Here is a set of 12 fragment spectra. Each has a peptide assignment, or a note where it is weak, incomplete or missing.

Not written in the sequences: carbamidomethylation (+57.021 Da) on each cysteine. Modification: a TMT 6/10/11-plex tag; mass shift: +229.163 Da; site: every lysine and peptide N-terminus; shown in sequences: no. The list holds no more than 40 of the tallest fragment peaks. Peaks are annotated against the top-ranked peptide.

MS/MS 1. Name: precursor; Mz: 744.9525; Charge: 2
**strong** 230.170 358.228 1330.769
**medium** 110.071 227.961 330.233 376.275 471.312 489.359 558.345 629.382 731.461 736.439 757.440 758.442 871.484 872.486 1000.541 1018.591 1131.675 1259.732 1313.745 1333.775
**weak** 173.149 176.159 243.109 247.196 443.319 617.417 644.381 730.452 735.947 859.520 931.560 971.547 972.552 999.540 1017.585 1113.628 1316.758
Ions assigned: {"376.275": "y1+", "489.359": "y2+", "617.417": "y3+", "731.461": "y4+", "859.520": "y5+", "1017.585": "y7+", "358.228": "b1+", "471.312": "b2+", "558.345": "b3+", "629.382": "b4+", "757.440": "b5+", "871.484": "b6+", "999.540": "b7+", "330.233": "a1+", "443.319": "a2+", "971.547": "a7+", "243.109": "int. QN", "230.170": "cleaved tag", "758.442": "b5+ M+1", "872.486": "b6+ M+1", "972.552": "a7+ M+1", "1000.541": "b7+ M+1", "1018.591": "y7+ M+1"}
Leading candidate: QLSAQNQLK as its M+1 isotope
Posterior probability: 99%
PTMs: only the fixed ones | Bond coverage: 8 of 8 | Residues the ladder does not order: none

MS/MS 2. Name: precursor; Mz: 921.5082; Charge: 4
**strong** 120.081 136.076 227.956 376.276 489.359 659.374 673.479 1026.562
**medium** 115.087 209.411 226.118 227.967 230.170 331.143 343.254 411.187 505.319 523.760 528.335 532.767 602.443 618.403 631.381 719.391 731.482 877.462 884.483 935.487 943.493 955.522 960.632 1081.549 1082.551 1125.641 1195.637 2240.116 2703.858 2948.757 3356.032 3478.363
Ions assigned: {"376.276": "y1+", "489.359": "y2+", "602.443": "y3+", "673.479": "y4+", "960.632": "y7+", "343.254": "b1+", "528.335": "b4+", "659.374": "b5+", "884.483": "b7+", "955.522": "b8+", "1026.562": "b9+", "631.381": "a5+", "226.118": "int. PQ", "411.187": "int. PPTD", "136.076": "imm. Y", "230.170": "cleaved tag"}
Leading candidate: LGGAMPQAAPPTDAPVVDTAEQVYISSLALLK as its M+1 isotope
Posterior probability: 80%
Other contenders: LGGAMPQAAPPTDAPVVDTAEQ(deam)VYISSLALLK [10%]
Either deamidation, or the instrument picked a heavier isotope.
Source protein: 26S proteasome non-ATPase regulatory subunit 14 (Rpn11, Q9V3H2) | Position in protein: 7-38 | Species: Drosophila melanogaster

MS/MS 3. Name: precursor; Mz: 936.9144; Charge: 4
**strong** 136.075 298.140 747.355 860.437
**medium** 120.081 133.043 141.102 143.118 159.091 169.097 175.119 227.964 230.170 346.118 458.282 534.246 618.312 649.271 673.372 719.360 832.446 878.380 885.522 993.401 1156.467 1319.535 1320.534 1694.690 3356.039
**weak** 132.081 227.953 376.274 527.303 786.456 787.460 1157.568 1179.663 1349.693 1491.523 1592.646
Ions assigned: {"175.119": "y1+", "534.246": "y4+", "649.271": "y5+", "878.380": "y7+", "993.401": "y8+", "1156.467": "y9+", "1319.535": "y10+", "1592.646": "y12+", "458.282": "b2+", "618.312": "b3+", "747.355": "b4+", "860.437": "b5+", "1157.568": "b8+", "719.360": "a4+", "832.446": "a5+", "141.102": "int. PA-CO", "169.097": "int. PA", "298.140": "int. PAE", "346.118": "int. CAN", "133.043": "imm. C(cam)", "136.075": "imm. Y", "159.091": "imm. W", "230.170": "cleaved tag", "1320.534": "y10+ M+1"}
Leading candidate: DICEIPAEVGECANYVTSWYYDTQDQACR as its M+2 isotope
Posterior probability: 85%
PTMs: only the fixed ones | Bond coverage: 13 of 28 | Source protein: Papilin (Ppn, Q868Z9) | Position in protein: 1847-1875 | Species: Drosophila melanogaster | Residues the ladder does not order: D1-I2, P6-E8, V9-T17, S18-W19, T23-Q24, Q26-C28

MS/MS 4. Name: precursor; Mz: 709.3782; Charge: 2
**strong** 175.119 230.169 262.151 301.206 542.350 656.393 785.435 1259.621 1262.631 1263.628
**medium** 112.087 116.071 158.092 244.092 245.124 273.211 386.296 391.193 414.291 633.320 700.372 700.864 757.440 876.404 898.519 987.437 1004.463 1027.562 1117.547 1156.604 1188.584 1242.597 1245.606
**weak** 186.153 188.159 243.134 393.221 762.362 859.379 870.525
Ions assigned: {"175.119": "y1+", "262.151": "y2+", "391.193": "y3+", "633.320": "y5+", "762.362": "y6+", "876.404": "y7+", "1004.463": "y8+", "1117.547": "y9+", "301.206": "b1+", "414.291": "b2+", "542.350": "b3+", "656.393": "b4+", "785.435": "b5+", "898.519": "b6+", "1027.562": "b7+", "1156.604": "b8+", "158.092": "y1-NH3+", "245.124": "y2-NH3+", "859.379": "y7-NH3+", "987.437": "y8-NH3+", "273.211": "a1+", "386.296": "a2+", "757.440": "a5+", "870.525": "a6+", "700.372": "precursor-H2O++", "700.864": "precursor-NH3++", "243.134": "int. EL", "244.092": "int. NE", "112.087": "imm. R-NH3", "230.169": "cleaved tag"}
Leading candidate: ALQNELEESR
Posterior probability: 99%
PTMs: only the fixed ones | Bond coverage: 9 of 9 | Residues the ladder does not order: none

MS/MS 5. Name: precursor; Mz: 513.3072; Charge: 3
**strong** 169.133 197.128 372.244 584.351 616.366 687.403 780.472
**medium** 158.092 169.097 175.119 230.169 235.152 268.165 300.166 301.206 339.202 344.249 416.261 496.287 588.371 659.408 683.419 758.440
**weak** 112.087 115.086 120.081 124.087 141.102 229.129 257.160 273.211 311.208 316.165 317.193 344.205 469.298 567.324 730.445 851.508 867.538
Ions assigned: {"175.119": "y1+", "317.193": "y3+", "416.261": "y4+", "257.160": "y5++", "584.351": "y6+", "683.419": "y7+", "780.472": "y8+", "851.508": "y9+", "301.206": "b1+", "372.244": "b2+", "469.298": "b3+", "616.366": "b4+", "687.403": "b5+", "758.440": "b6+", "158.092": "y1-NH3+", "229.129": "y2-NH3+", "300.166": "y3-NH3+", "496.287": "y5-NH3+", "567.324": "y6-NH3+", "273.211": "a1+", "344.249": "a2+", "588.371": "a4+", "659.408": "a5+", "730.445": "a6+", "141.102": "int. AP-CO", "169.097": "int. AP", "169.133": "int. PV-CO", "197.128": "int. PV", "268.165": "int. APV", "316.165": "int. APF", "339.202": "int. AAPV", "112.087": "imm. R-NH3", "120.081": "imm. F", "230.169": "cleaved tag"}
Leading candidate: AAPFAAPVAPVAAR
Posterior probability: 99%
PTMs: only the fixed ones | Bond coverage: 12 of 13 | Source protein: Cuticular protein 64Ad (Cpr64Ad, Q9VZF9) | Position in protein: 86-99 | Species: Drosophila melanogaster | Residues the ladder does not order: none

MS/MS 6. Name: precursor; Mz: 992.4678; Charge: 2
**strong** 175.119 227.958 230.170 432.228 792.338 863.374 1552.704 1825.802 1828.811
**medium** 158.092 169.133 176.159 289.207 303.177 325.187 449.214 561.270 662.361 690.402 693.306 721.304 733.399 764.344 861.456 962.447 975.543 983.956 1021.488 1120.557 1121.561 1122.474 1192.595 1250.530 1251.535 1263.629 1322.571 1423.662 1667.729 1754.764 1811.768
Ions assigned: {"175.119": "y1+", "662.361": "y5+", "733.399": "y6+", "861.456": "y7+", "1021.488": "y8+", "1120.557": "y9+", "432.228": "b2+", "561.270": "b3+", "721.304": "b4+", "792.338": "b5+", "863.374": "b6+", "962.447": "b7+", "1122.474": "b8+", "1250.530": "b9+", "158.092": "y1-NH3+", "449.214": "y3-NH3+", "289.207": "a1+", "693.306": "a4+", "764.344": "a5+", "325.187": "int. PVQ", "230.170": "cleaved tag", "1121.561": "y9+ M+1", "1251.535": "b9+ M+1"}
Leading candidate: SDECAAVCQAPVQYR as its M+1 isotope
Posterior probability: 99%
PTMs: only the fixed ones | Bond coverage: 10 of 14 | Source protein: Tequila, isoform G (teq, Q9VSU2) | Position in protein: 2368-2382 | Species: Drosophila melanogaster | Residues the ladder does not order: S1-D2, P11-Y14

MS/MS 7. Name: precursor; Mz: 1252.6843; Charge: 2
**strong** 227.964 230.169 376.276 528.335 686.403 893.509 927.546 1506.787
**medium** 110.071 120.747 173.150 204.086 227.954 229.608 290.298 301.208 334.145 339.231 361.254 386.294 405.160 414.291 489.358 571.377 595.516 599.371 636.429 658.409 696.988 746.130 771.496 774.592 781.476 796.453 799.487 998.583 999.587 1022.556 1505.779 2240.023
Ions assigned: {"376.276": "y1+", "489.358": "y2+", "636.429": "y3+", "796.453": "y4+", "893.509": "y5+", "1022.556": "y6+", "1505.779": "y11+", "301.208": "b1+", "414.291": "b2+", "528.335": "b3+", "599.371": "b4+", "686.403": "b5+", "799.487": "b6+", "927.546": "b7+", "998.583": "b8+", "781.476": "b6-H2O+", "386.294": "a2+", "571.377": "a4+", "658.409": "a5+", "771.496": "a6+", "405.160": "int. PCF", "230.169": "cleaved tag", "999.587": "b8+ M+1", "1506.787": "y11+ M+1"}
Leading candidate: ALNASIQAPSGLEEPCFLK as its M+1 isotope
Posterior probability: 99%
PTMs: only the fixed ones | Bond coverage: 14 of 18 | Residues the ladder does not order: P9-E13

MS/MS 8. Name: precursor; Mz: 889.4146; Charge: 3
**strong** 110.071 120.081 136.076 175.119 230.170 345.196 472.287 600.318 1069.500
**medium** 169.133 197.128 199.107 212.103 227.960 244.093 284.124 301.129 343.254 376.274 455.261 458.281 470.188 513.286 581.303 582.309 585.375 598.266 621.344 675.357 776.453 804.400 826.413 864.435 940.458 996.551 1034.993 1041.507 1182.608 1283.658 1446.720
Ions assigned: {"175.119": "y1+", "598.266": "y4+", "585.375": "b3+", "120.081": "imm. F", "136.076": "imm. Y", "230.170": "cleaved tag"}
Leading candidate: ELLTTMGDRFTDEDVDEMYR as its M+1 isotope
Posterior probability: 40%

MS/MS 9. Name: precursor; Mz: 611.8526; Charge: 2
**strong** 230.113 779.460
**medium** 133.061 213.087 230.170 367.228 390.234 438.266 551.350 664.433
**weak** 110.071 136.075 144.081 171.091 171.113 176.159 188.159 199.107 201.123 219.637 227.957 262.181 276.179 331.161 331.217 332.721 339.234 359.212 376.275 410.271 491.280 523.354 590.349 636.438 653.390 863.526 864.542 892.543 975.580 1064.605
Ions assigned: {"133.061": "y1+", "230.113": "y2+", "331.161": "y3+", "367.228": "b1+", "438.266": "b2+", "551.350": "b3+", "664.433": "b4+", "332.721": "b4++", "779.460": "b5+", "390.234": "b5++", "892.543": "b6+", "213.087": "y2-NH3+", "975.580": "b7-H2O+", "339.234": "a1+", "410.271": "a2+", "523.354": "a3+", "636.438": "a4+", "171.113": "int. TP-CO", "199.107": "int. TP", "110.071": "imm. H", "230.170": "cleaved tag"}
Leading candidate: HALLDITPN
Posterior probability: 99%
PTMs: only the fixed ones | Bond coverage: 8 of 8 | Residues the ladder does not order: none

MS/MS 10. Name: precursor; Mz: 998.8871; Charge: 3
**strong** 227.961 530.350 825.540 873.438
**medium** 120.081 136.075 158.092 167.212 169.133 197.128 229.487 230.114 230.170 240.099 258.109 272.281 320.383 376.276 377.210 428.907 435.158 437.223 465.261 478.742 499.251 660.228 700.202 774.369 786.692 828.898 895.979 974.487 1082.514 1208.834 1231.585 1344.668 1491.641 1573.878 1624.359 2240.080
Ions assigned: {"376.276": "y1+", "530.350": "y3+", "825.540": "y6+", "774.369": "b4+", "873.438": "b5+", "974.487": "b6+", "1231.585": "b8+", "1344.668": "b9+", "136.075": "imm. Y", "230.170": "cleaved tag"}
Leading candidate: MYSYVTQELVDVVNANLPVVPGK as its M+1 isotope
Posterior probability: 90%
PTMs: only the fixed ones | Bond coverage: 8 of 22 | Residues the ladder does not order: M1-Y4, Q7-E8, V10-L17, P18-V20, P21-G22

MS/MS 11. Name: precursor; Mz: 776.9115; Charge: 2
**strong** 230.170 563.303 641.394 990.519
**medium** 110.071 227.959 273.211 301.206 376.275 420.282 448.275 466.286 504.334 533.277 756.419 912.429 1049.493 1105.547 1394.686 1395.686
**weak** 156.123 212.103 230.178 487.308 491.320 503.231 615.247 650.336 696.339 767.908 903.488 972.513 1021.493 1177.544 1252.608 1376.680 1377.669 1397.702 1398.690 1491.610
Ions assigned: {"376.275": "y1+", "504.334": "y2+", "641.394": "y3+", "756.419": "y4+", "903.488": "y5+", "990.519": "y6+", "1105.547": "y7+", "1252.608": "y8+", "301.206": "b1+", "448.275": "b2+", "563.303": "b3+", "650.336": "b4+", "912.429": "b6+", "1049.493": "b7+", "1177.544": "b8+", "487.308": "y2-NH3+", "972.513": "y6-H2O+", "273.211": "a1+", "420.282": "a2+", "1021.493": "a7+", "767.908": "precursor-H2O++", "110.071": "imm. H", "230.170": "cleaved tag"}
Leading candidate: AFN(deam)SFDHQK
Posterior probability: 99%
PTMs: deamidation on N3 | Bond coverage: 8 of 8 | Residues the ladder does not order: none

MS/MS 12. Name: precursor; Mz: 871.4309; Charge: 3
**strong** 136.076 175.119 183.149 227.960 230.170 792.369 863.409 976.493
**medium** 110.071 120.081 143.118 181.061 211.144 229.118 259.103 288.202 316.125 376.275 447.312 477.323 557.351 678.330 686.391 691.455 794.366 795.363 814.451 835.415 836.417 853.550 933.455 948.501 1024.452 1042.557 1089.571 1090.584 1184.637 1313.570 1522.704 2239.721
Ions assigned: {"175.119": "y1+", "794.366": "y7+", "1024.452": "y9+", "678.330": "b4+", "792.369": "b5+", "863.409": "b6+", "976.493": "b7+", "1089.571": "b8+", "835.415": "a6+", "948.501": "a7+", "120.081": "imm. F", "230.170": "cleaved tag", "795.363": "y7+ M+1", "836.417": "a6+ M+1"}
Leading candidate: GEFDNALLPIATDTEGPSFCAR as its M+2 isotope
Posterior probability: 90%
PTMs: only the fixed ones | Bond coverage: 8 of 21 | Source protein: GH11385p (Irc, Q9VEP8) | Position in protein: 330-351 | Species: Drosophila melanogaster | Residues the ladder does not order: G1-D4, P9-D13, T14-E15, G16-A21

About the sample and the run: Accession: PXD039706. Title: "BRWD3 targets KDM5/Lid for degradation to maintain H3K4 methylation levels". The analysed material came from Drosophila melanogaster. Proteolysis was carried out with trypsin. Spectra from Orbitrap Fusion, fragmentation method HCD.